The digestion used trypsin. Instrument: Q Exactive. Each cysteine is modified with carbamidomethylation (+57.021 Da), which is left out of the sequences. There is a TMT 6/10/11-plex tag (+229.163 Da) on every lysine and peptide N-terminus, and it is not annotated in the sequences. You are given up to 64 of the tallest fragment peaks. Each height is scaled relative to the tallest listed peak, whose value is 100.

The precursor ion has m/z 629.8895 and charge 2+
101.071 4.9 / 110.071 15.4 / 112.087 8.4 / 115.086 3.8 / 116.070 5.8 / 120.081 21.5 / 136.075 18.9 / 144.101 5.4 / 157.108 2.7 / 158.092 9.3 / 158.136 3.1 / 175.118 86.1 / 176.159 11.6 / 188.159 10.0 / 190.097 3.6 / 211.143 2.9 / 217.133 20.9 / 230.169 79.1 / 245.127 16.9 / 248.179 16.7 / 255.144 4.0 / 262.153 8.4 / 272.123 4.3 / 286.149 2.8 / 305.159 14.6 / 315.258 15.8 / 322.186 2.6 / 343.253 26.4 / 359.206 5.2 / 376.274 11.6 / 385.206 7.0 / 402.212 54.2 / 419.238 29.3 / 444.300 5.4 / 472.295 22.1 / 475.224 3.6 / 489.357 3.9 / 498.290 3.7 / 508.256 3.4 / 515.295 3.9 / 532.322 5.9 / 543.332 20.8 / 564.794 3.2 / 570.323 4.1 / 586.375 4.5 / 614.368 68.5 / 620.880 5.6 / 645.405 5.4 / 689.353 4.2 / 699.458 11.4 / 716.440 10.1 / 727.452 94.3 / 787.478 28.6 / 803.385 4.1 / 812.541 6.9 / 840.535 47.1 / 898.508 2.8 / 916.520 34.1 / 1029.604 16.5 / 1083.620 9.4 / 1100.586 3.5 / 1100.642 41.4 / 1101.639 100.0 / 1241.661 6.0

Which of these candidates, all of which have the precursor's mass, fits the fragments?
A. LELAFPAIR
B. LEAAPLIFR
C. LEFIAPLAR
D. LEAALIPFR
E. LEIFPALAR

Candidate D, LEAALIPFR. In terms of matched b and y ions, the counts are 5 for A, 10 for B, 5 for C, 14 for D and 5 for E.

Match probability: 99%
Ions assigned: 175.118 y1; 322.186 y2; 419.238 y3; 532.322 y4; 645.405 y5; 716.440 y6; 787.478 y7; 916.520 y8; 343.253 b1; 472.295 b2; 543.332 b3; 614.368 b4; 727.452 b5; 840.535 b6; 157.108 y1-H2O; 158.092 y1-NH3; 305.159 y2-NH3; 402.212 y3-NH3; 515.295 y4-NH3; 898.508 y8-H2O; 315.258 a1; 444.300 a2; 586.375 a4; 699.458 a5; 812.541 a6; 620.880 prec-H2O++; 211.143 internal IP; 217.133 internal PF-CO; 245.127 internal PF; 272.123 internal EAA; 385.206 internal EAAL; 112.087 imm R-NH3; 120.081 imm F; 230.169 whole tag